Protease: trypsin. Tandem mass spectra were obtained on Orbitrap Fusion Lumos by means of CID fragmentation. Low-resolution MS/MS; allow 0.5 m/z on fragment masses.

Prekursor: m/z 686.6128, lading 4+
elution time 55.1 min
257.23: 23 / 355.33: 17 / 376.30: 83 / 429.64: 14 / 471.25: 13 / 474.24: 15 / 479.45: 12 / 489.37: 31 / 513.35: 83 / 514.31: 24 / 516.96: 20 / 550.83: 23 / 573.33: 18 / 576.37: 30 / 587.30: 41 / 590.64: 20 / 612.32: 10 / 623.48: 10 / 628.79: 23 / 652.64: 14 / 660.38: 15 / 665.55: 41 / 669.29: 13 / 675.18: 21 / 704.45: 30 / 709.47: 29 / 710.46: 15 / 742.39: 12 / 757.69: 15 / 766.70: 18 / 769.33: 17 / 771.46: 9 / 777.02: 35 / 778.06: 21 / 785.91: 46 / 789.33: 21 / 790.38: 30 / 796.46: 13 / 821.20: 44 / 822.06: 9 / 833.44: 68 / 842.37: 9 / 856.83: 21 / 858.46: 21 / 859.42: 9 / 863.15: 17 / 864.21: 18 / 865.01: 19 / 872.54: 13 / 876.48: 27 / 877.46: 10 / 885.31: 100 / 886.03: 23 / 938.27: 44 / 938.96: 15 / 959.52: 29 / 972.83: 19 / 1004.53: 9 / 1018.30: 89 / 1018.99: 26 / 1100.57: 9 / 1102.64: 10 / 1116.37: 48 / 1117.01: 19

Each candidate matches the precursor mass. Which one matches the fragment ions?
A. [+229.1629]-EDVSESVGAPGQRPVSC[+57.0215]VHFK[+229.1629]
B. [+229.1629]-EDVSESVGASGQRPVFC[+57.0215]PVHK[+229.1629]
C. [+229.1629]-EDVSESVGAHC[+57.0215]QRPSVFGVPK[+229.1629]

Result: B, [+229.1629]-EDVSESVGASGQRPVFC[+57.0215]PVHK[+229.1629]. In terms of matched b and y ions, the counts are 15 for A, 25 for B and 14 for C.

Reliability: 99%
Assignments: 376.30 [y1], 513.35 [y2], 257.23 [y2^2], 612.32 [y3], 709.47 [y4], 355.33 [y4^2], 821.20 [y12^2], 856.83 [y13^2], 885.31 [y14^2], 590.64 [y14^3], 652.64 [y16^3], 474.24 [b2], 573.33 [b3], 660.38 [b4], 789.33 [b5], 876.48 [b6], 766.70 [b13^2], 938.27 [b16^2], 1018.30 [b17^2], 1116.37 [b19^2], 771.46 [b5-18], 858.46 [b6-18], 514.31 [y2 M+1], 710.46 [y4 M+1], 859.42 [b6-18 M+1], 877.46 [b6 M+1]